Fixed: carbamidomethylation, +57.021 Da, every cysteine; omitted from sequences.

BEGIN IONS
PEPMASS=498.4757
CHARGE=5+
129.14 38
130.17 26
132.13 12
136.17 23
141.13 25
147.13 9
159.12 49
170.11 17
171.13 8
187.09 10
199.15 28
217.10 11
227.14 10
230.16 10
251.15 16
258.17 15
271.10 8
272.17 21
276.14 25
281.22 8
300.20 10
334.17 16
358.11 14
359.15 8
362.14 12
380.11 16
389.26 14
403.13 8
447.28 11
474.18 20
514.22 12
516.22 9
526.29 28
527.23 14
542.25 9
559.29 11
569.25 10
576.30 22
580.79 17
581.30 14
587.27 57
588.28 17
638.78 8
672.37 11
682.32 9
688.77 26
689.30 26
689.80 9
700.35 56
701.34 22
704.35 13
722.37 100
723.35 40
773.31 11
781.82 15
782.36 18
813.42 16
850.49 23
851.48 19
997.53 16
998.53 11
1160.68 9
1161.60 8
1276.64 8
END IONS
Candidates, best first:
1) TKEDLLILWTDYFKPVHLEK (secure, 99%)
Precursor error: +0.3 ppm; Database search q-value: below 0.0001; Organism: Trichodesmium erythraeum
Fragment matches: 147.13 [y1] | 276.14 [y2] | 389.26 [y3] | 526.29 [y4] | 722.37 [y6] | 850.49 [y7] | 997.53 [y8] | 1160.68 [y9] | 580.79 [y9 2+] | 638.78 [y10 2+] | 689.30 [y11 2+] | 782.36 [y12 2+] | 230.16 [b2] | 359.15 [b3] | 474.18 [b4] | 587.27 [b5] | 700.35 [b6] | 813.42 [b7] | 129.14 [y1-H2O] | 704.35 [y6-H2O] | 569.25 [b5-H2O] | 682.32 [b6-H2O] | 559.29 [a5 or y13 3+] | 672.37 [a6 or y16 3+] | 136.17 [imm Y] | 159.12 [imm W] | 588.28 [b5 isotope] | 701.34 [b6 isotope] | 723.35 [y6 isotope] | 998.53 [y8 isotope] | 1161.60 [y9 isotope]

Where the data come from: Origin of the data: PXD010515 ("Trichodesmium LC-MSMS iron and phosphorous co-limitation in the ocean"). The sample was taken from Trichodesmium erythraeum IMS101. The sample was digested using trypsin. Acquired on Orbitrap Fusion. MS2 resolution: low (0.5 m/z tolerance).